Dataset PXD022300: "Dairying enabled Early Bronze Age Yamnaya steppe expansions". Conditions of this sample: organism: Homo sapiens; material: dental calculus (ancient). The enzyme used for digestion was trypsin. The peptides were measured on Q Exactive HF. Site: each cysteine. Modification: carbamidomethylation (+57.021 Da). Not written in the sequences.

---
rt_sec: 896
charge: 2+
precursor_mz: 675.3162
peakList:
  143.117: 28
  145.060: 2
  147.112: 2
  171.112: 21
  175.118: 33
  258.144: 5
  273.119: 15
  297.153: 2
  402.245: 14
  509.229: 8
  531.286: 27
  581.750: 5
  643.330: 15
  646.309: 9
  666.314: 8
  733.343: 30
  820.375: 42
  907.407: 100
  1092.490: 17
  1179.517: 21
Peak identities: {"y1": 175.118, "y4": 402.245, "y5": 531.286, "y6": 646.309, "y7": 733.343, "y8": 820.375, "y9": 907.407, "y11": 1092.490, "y12": 1179.517, "b2": 171.112, "b3": 258.144, "y10-18^2+": 509.229, "y12-17^2+": 581.750, "b4-18": 297.153, "a2": 143.117, "p-18^2+": 666.314, "int. SG": 145.060, "int. SGQ": 273.119}
Proposed sequence: GLSGQSSSDEGAVR
Confidence in the match: firm, 99%
Modified residues: none
Chemical formula: C52H88N18O24
Calculated monoisotopic mass: 1348.6219 Da
Backbone bonds with an ion: 9 of 13
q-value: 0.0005
Order not fixed by the main ion series: G1-L2, G4-Q5, G11-V13